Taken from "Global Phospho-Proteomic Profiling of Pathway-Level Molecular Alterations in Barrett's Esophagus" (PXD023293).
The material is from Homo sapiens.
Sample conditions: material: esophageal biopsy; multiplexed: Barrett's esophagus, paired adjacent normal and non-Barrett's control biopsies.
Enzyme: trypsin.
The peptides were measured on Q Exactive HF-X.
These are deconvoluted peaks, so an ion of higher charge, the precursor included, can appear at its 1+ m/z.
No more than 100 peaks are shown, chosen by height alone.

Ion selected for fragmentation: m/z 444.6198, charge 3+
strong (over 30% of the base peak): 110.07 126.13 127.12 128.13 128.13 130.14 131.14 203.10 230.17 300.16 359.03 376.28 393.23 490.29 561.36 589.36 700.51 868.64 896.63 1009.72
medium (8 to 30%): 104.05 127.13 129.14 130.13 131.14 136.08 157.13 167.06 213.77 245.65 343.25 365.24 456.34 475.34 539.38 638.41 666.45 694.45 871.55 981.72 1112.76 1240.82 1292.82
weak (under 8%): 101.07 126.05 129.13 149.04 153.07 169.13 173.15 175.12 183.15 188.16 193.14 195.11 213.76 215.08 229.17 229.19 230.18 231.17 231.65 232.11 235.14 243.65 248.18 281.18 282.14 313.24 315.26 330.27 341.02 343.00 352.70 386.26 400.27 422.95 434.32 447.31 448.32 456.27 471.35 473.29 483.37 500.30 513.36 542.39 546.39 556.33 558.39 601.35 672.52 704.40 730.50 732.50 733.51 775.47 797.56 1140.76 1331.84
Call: (tmt)-LLTHYVK(tmt) (confidence 99%)
Modified residues: a TMT 6/10/11-plex tag on the N-terminus and a TMT 6/10/11-plex tag on K7
Mass error: -0.2 ppm
Intensity explained: 39%
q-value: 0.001
Protein: Vacuolar protein sorting-associated protein 51 homolog (VPS51, Q9UID3)
Residues: 575-581
Protein's organism: Homo sapiens
Precursor neutral mass: 1330.838 Da
Matched peaks: immonium H = 110.07; reporter = 126.13; reporter = 127.12; reporter = 127.13; reporter = 128.13; reporter = 128.13; reporter = 129.13; reporter = 129.14; reporter = 130.13; reporter = 130.14; reporter = 131.14; reporter = 131.14; immonium Y = 136.08; whole tag = 230.17; whole tag+i = 231.17; a_1 = 315.26; b_1 = 343.25; y_1 = 376.28; b_2 = 456.34; y_2 = 475.34; b_3-H2O = 539.38; y_3 = 638.41; a_4 = 666.45; b_4 = 694.45; y_4 = 775.47; precursor = 1331.84